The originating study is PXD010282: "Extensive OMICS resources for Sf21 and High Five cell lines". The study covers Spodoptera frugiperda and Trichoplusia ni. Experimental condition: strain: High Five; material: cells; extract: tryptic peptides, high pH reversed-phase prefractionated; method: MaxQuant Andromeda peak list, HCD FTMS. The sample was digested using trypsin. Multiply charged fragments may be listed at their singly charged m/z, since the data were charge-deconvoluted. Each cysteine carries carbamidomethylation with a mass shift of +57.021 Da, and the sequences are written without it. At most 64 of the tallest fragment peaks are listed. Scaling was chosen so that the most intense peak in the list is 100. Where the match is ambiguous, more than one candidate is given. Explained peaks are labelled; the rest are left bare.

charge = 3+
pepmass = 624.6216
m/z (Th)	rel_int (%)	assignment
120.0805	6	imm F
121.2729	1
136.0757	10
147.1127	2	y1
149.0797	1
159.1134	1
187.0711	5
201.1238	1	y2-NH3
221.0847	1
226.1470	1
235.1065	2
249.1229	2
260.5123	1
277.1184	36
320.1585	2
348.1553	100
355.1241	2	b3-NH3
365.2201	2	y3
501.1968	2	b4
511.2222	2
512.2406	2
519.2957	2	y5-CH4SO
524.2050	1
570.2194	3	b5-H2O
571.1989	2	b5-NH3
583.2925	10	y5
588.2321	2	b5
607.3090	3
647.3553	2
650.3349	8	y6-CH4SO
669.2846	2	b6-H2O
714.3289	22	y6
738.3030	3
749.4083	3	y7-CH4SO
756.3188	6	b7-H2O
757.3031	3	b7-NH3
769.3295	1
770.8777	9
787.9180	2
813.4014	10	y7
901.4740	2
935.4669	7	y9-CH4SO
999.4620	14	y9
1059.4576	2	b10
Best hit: QNEESVSVGEVMAM[Oxidation]FAK (prob. 98%)
Theoretical neutral mass: 1870.8441 Da
Error: -0.6 ppm
Explained intensity: 36%
Bonds covered: 8 of 16